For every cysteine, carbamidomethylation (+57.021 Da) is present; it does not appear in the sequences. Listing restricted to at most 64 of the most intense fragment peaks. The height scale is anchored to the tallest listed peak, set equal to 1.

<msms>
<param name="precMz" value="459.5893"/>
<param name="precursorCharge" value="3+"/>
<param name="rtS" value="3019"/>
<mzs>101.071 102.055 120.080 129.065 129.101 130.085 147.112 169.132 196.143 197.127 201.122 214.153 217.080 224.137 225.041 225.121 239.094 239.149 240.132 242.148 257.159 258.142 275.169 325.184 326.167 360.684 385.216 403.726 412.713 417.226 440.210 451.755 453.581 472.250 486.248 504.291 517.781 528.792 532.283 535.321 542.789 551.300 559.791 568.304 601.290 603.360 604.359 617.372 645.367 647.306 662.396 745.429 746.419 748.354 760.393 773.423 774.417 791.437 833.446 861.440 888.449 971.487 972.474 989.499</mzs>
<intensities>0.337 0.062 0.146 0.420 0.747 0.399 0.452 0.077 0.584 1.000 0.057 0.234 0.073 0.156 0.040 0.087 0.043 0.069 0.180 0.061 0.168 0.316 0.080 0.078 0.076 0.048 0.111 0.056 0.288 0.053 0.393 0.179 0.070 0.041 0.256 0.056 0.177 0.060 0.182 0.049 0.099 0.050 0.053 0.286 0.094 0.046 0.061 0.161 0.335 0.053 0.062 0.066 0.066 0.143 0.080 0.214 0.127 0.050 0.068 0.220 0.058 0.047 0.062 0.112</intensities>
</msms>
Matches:
* QITDIRDFLQK [99%]
PTMs: none | Calculated monoisotopic mass: 1375.7460 Da | Error: +0.1 ppm | Matched intensity: 55% | Source protein: 60S ribosomal protein L38 (PTTT1_LOCUS52155, A0A8J9T735) | Position in protein: 4-14 | Protein's organism: Phaeodactylum tricornutum | Measured neutral mass: 1375.746 Da | Order not shown by the fragments: Q1-I2, D4-I5, R6-D7
Annotated peaks: {"y_1-H2O": 129.10, "y_1": 147.11, "y_1-NH3": 130.09, "b_4-H2O": 440.21, "a_1": 101.07, "y_2-NH3": 258.14, "b_7-H2O^2": 412.71, "y_9^2": 568.30, "b_8-H2O^2": 486.25, "a_2": 214.15, "internal IRDF": 532.28, "y_7-NH3^2": 451.76, "y_8^2": 517.78, "y_2-H2O": 257.16, "b_2-H2O": 224.14, "imm F": 120.08, "b_8": 989.50, "internal DIR": 385.22, "b_9-H2O^2": 542.79, "b_2-NH3": 225.12, "y_2": 275.17, "b_3-H2O": 325.18, "b_3-NH3": 326.17, "internal TD": 217.08, "prec-H2O^3": 453.58, "b_8-NH3": 972.47, "b_2": 242.15, "y_6^2": 403.73, "y_9-NH3^2": 559.79, "y_4": 535.32, "b_8-H2O": 971.49}

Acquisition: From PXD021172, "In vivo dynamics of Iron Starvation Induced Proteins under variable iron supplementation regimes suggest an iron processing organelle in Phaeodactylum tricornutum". Biological source: Phaeodactylum tricornutum. Sample details: material: cells. Cleavage enzyme: trypsin. Spectrometer: Q Exactive Plus.